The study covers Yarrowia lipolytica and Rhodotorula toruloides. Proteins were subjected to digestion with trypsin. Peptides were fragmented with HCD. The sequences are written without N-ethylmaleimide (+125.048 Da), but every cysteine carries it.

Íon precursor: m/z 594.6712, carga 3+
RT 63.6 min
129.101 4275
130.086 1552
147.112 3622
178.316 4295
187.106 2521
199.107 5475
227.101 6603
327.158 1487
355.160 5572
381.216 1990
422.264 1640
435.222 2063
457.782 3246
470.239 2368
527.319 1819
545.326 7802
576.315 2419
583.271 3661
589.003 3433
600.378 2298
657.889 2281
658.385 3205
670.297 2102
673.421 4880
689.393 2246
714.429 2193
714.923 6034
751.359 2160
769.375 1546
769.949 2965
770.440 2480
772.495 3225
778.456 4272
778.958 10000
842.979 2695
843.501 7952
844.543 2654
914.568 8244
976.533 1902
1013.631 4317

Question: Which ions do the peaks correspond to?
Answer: 147.112 -> y(1) | 545.326 -> y(5) | 673.421 -> y(6) | 772.495 -> y(7) | 422.264 -> y(8)(2+) | 914.568 -> y(9) | 457.782 -> y(9)(2+) | 1013.631 -> y(10) | 600.378 -> y(12)(2+) | 657.889 -> y(13)(2+) | 714.429 -> y(14)(2+) | 778.456 -> y(15)(2+) | 842.979 -> y(16)(2+) | 227.101 -> b(2) | 355.160 -> b(3) | 583.271 -> b(5) | 670.297 -> b(6) | 769.375 -> b(7) | 129.101 -> y(1)-H2O | 130.086 -> y(1)-NH3 | 527.319 -> y(5)-H2O | 769.949 -> y(15)-NH3(2+) | 751.359 -> b(7)-H2O | 199.107 -> a(2) | 589.003 -> parent-NH3(3+) | 187.106 -> internal-SV | 658.385 -> y(13)(2+) 13C

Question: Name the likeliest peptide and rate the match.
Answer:
1. PEQLDSVVAAVKPTSLK, very high, 99%